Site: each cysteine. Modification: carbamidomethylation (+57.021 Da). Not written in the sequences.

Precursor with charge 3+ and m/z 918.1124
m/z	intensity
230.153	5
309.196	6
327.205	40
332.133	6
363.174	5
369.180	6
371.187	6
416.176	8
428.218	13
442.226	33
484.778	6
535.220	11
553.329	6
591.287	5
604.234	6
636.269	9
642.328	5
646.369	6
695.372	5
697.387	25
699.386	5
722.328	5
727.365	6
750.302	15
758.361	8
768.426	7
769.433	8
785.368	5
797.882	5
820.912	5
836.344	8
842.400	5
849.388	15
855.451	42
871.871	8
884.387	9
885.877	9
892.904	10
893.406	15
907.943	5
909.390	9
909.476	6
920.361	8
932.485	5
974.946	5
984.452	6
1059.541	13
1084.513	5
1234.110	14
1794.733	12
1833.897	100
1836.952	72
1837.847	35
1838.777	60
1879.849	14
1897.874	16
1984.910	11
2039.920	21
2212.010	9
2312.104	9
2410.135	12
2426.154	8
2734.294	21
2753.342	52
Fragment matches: none
Peptide call: none found

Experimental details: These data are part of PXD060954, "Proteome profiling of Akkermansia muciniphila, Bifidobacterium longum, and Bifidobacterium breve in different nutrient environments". Biological source: Akkermansia muciniphila ATCC BAA-835. Cell pellets lysed in 8 M urea, reduced, FASP alkylation and trypsin digestion, C18 ZipTip desalting; nanoElute C18 (25 cm Aurora) separation on a timsTOF Pro in positive DDA-PASEF mode; spectral counting (NSAF) quantification. Recorded for this sample: strain: ATCC BAA-835; treatment: monoculture; medium: BHI base medium; material: cell pellet; time: 24 h. Proteins were digested with trypsin. Run on timsTOF Pro.